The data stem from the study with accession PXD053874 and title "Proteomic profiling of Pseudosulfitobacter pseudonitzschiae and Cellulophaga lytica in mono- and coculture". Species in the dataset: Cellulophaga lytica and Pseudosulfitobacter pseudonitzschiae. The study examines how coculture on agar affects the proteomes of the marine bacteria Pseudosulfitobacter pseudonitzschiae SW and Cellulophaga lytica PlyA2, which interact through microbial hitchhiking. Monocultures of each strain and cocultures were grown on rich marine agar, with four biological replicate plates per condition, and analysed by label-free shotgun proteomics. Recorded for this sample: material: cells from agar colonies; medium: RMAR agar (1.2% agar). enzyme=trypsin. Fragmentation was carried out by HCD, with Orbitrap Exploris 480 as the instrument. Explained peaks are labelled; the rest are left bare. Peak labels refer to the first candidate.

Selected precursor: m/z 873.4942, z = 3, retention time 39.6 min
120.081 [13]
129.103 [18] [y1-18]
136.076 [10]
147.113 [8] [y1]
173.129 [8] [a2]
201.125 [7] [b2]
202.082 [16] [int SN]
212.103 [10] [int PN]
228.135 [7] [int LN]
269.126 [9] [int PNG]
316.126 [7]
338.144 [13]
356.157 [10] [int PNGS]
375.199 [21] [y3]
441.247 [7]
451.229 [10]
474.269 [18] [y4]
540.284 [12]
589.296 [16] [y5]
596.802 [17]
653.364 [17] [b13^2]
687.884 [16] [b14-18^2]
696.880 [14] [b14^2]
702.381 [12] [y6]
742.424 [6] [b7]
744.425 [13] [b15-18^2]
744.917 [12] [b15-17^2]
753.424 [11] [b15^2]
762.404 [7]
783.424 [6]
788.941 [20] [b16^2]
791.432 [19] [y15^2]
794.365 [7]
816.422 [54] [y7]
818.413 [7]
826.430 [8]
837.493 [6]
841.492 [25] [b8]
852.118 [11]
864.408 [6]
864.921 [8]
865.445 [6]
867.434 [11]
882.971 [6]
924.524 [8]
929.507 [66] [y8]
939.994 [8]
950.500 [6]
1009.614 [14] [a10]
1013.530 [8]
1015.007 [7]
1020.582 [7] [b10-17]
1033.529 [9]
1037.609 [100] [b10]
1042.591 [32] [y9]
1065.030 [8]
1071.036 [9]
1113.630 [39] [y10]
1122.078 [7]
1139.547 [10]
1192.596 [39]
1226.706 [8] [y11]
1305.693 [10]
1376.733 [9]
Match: LSSNAIRVPVPNGSLAILNLDVNNK
Conf.: almost certain, 99%
Other contenders: none close
Modifications: none
Chemical formula: C114H196N34O36
Error: +2.1 ppm
Explained intensity: 67%
Bond coverage: 15 of 24
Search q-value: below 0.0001
Source protein: Glyceraldehyde-3-phosphate dehydrogenase, type I (Celly_0009, F0REQ2)
Taxon: Cellulophaga lytica
Precursor neutral mass: 2617.461 Da